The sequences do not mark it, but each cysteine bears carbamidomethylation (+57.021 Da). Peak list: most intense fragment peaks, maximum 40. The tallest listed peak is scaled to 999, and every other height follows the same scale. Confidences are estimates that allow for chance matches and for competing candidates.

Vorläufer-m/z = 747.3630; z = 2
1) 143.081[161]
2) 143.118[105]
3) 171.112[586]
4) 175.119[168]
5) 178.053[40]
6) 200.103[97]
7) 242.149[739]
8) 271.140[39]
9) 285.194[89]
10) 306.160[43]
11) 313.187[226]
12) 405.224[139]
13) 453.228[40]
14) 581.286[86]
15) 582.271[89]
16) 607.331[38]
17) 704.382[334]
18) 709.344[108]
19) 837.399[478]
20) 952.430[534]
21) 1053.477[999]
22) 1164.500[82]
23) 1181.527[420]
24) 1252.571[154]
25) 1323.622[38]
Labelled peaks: 175.119 -> y1, 306.160 -> y2, 453.228 -> y3, 581.286 -> y4, 709.344 -> y5, 837.399 -> y7, 952.430 -> y8, 1053.477 -> y9, 1181.527 -> y10, 1252.571 -> y11, 171.112 -> b2, 242.149 -> b3, 313.187 -> b4, 1164.500 -> y10-17, 582.271 -> y10-18^2, 143.118 -> a2, 285.194 -> a4, 143.081 -> int. AA, 200.103 -> int. AQ, 271.140 -> int. AAQ
Suggested sequence: VAAAQTN[Deamidated]GAQQFMR
Chance of being right: 0.99
PTMs: deamidation on N7; Molecular formula: C62H100N20O21S; Calculated mass: 1492.7093 Da; Error: +1.5 ppm; Share of listed intensity explained: 90%; Cleavages seen: 11 of 13; Protein match: Uncharacterized protein (PP_5467, A0A140FW16); Position in protein: 77-90; Organism: Pseudomonas putida; Observed mass: 1492.711 Da; Stretches of unproven order: V1-A2, G8-A9

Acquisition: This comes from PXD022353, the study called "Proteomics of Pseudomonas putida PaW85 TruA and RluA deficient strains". The sample was taken from Pseudomonas putida KT2440. Digestion was done with trypsin. Spectrometer: LTQ Orbitrap XL.